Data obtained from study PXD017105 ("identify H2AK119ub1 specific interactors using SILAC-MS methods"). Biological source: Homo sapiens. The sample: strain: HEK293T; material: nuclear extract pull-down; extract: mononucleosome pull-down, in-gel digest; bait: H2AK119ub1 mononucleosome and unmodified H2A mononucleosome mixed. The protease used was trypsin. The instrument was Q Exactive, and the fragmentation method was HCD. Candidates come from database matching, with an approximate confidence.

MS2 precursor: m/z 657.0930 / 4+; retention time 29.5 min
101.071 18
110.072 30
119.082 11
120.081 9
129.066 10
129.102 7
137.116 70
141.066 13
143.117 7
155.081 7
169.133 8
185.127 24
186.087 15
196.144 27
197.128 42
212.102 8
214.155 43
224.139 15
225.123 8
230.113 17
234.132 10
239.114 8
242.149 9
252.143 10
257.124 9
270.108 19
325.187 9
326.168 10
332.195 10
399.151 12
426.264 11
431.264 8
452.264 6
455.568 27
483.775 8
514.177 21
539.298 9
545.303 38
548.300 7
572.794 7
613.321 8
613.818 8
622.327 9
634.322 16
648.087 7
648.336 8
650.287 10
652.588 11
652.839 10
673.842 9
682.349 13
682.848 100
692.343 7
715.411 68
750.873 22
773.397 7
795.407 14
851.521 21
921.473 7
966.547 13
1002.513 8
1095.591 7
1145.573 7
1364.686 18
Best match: QLTQTTHTDK[Label:13C(6)15N(2)]VPGDEDK[Label:13C(6)15N(2)]GINVFR[Label:13C(6)15N(4)] (secure)
Modifications: a heavy SILAC label on K10, a heavy SILAC label on K17 and a heavy SILAC label on R23
Formula: C93[13C]18H179N25[15N]8O39
Theoretical neutral mass: 2624.3405 Da
Mass error: +0.9 ppm
Explained intensity: 73%
Cleavages seen: 11 of 22
Protein match: Proliferation marker protein Ki-67 (MKI67, P46013)
Species: Homo sapiens
Precursor neutral mass: 2624.343 Da
Residues whose order the peaks leave open: Q1-L2, T3-V11, G13-D14, G18-I19
Annotated peaks:
101.071 18 a1
110.072 30 Imm-H
119.082 11 ?
120.081 9 Imm-F
129.066 10 ?
129.102 7 ?
137.116 70 ?
141.066 13 ?
143.117 7 ?
155.081 7 int(PG)
169.133 8 int(VP-CO)
185.127 24 y1
186.087 15 ?
196.144 27 ?
197.128 42 int(VP)
212.102 8 int(TQ-H2O)
214.155 43 a2
224.139 15 b2-H2O
225.123 8 b2-NH3
230.113 17 int(TQ)
234.132 10 ?
239.114 8 int(TH)
242.149 9 b2
252.143 10 int(DK[Label:13C(6)15N(2)])
257.124 9 ?
270.108 19 int(PGD)
325.187 9 b3-H2O
326.168 10 b3-NH3
332.195 10 y2
399.151 12 int(PGDE)
426.264 11 y7^2+
431.264 8 y3
452.264 6 ?
455.568 27 y12^3+
483.775 8 y8^2+
514.177 21 int(PGDED)
539.298 9 y9-H2O^2+
545.303 38 y4
548.300 7 y9^2+
572.794 7 b10-H2O^2+
613.321 8 ?
613.818 8 ?
622.327 9 b11-H2O^2+
634.322 16 y11^2+
648.087 7 ?
648.336 8 ?
650.287 10 int(PGDEDK[Label:13C(6)15N(2)])
652.588 11 precursor-H2O^4+
652.839 10 precursor-NH3^4+
673.842 9 y12-H2O^2+
682.349 13 ?
682.848 100 y12^2+
692.343 7 ?
715.411 68 y6
750.873 22 ?
773.397 7 ?
795.407 14 y21^3+
851.521 21 y7
921.473 7 ?
966.547 13 y8
1002.513 8 ?
1095.591 7 y9
1145.573 7 b10-NH3
1364.686 18 y12